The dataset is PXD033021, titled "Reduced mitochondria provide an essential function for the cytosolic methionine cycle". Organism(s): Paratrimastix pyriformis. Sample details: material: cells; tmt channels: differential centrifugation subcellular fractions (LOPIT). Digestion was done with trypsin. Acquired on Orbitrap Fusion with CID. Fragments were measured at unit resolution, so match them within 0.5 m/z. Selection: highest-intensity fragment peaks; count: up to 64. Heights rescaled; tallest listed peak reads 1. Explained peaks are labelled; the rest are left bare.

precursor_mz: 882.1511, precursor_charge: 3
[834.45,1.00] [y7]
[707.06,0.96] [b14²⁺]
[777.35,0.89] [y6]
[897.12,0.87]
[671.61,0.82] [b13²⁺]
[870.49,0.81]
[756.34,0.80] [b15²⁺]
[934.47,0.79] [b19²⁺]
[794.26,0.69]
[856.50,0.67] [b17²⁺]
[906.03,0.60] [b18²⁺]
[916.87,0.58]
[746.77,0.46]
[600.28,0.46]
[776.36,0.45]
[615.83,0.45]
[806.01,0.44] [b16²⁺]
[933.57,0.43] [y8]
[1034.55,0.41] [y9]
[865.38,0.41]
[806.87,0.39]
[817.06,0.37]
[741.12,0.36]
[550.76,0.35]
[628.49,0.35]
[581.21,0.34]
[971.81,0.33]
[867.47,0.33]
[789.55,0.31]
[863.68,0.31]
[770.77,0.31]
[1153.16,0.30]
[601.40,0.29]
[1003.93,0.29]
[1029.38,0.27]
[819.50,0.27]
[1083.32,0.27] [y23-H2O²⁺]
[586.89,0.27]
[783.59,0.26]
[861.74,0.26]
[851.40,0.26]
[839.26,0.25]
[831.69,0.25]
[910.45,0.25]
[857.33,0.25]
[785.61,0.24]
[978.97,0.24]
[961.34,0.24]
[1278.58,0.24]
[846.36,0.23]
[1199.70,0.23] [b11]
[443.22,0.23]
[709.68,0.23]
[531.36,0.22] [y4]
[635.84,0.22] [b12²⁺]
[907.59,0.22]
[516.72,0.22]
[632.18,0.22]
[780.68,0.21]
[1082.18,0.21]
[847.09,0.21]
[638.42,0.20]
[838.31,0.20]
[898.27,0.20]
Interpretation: (tmt)-MTLGLGAIGGVAAAVVTVGDMQDIR [fairly high, 90%]
Modified residues: a TMT 6/10/11-plex tag on the N-terminus; Precursor mass error: +0.9 ppm; Source protein: DOMON domain-containing protein (PAPYR_83, A0ABQ8UWN4); Position in protein: 76-100